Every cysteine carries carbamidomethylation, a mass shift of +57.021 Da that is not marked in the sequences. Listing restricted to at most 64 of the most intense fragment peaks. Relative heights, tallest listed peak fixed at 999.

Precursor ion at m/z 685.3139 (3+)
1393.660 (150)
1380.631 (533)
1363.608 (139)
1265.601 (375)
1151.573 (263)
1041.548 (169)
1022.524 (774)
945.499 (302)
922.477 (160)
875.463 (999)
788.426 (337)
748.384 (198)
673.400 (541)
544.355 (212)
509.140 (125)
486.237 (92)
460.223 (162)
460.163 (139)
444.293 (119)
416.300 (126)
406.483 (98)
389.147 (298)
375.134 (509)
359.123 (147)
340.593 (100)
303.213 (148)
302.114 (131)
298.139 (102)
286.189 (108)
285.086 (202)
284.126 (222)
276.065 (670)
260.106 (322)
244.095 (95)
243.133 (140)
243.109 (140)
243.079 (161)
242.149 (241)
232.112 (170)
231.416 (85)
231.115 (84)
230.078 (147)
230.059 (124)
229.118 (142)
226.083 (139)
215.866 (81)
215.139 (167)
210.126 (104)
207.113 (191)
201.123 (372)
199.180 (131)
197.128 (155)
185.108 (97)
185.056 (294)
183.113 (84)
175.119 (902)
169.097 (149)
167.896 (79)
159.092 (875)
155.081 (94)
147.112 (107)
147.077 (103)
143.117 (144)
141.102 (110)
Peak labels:
- y1 +R, 175.119
- y2 +K, 303.213
- y3 +I, 416.300
- y4 +Q, 544.355
- y5 +E, 673.400
- y6 +D, 788.426
- y7 +S, 875.463
- y8 +F, 1022.524
- y9 +E, 1151.573
- y10 +N, 1265.601
- y11 +D, 1380.631
- b2 +VC, 260.106
- b3 +D, 375.134
- y2-NH3, 286.189
- y11-NH3, 1363.608
- a2, 232.112
- int DL-CO, 201.123
- int NE-H2O, 226.083
- int DL, 229.118
- int DN, 230.078
- int QI, 242.149
- int NE, 244.095
- int CD, 276.065
- int WD, 302.114
- int CDL, 389.147
- imm. W, 159.092
Top hit: VCDLWDNEFSDEQIKR
Est. probability: 99%
Modifications: only the fixed ones
Calculated monoisotopic mass: 2052.9211 Da
Precursor error: -0.6 ppm
Bond coverage: 13 of 15
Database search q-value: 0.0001
Source protein: Choline-sulfatase (MMYC01_200246, A0A175WI42)
Precursor neutral mass: 2052.920 Da
Order not fixed by the main ion series: V1-C2, L4-W5

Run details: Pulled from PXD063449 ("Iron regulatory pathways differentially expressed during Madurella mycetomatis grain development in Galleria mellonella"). The biological material was derived from Madurella mycetomatis. Sample conditions: strain: MM55; material: mycelia; treatment: iron limitation; time: 7 days; medium: iron-deplete yeast nitrogen base with glucose and glutamine, pH 6.5; extract: SDS lysate, FASP tryptic digest. Digestion: trypsin. Instrument and fragmentation method: Q Exactive, HCD.